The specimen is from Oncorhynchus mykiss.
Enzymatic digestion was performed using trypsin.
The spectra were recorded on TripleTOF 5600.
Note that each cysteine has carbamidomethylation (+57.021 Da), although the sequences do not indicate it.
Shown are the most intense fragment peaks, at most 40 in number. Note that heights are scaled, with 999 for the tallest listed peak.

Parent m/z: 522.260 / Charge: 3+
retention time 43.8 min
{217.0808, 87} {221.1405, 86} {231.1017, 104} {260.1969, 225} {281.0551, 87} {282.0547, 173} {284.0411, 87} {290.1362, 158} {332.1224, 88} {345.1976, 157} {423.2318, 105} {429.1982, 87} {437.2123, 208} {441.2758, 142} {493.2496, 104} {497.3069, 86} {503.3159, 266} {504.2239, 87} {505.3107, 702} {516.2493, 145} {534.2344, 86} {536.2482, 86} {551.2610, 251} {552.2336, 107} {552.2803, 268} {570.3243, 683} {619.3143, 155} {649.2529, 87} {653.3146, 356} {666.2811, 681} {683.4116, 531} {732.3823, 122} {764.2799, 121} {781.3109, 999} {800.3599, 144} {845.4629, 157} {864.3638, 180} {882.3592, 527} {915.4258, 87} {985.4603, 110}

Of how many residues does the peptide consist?
13 residues.

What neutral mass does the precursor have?
With 1.00728 as the proton mass, (m/z − 1.00728) × 3 = 1563.758 Da.

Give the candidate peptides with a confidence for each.
KNVVELTDDNFDR (confident)

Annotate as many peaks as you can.
- y3 +FDR, 437.2123
- y4 +N, 551.2610
- y5 +D, 666.2811
- y6 +D, 781.3109
- y7 +T, 882.3592
- b4, 441.2758
- b4(2+), 221.1405
- b5 +E, 570.3243
- b6 +L, 683.4116
- y4-NH3, 534.2344
- y5-NH3, 649.2529
- y6-NH3, 764.2799
- y7-H2O, 864.3638
- prec-H2O(3+), 516.2493
- int(TD), 217.0808

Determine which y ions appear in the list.
y3, y4, y5, y6 and y7.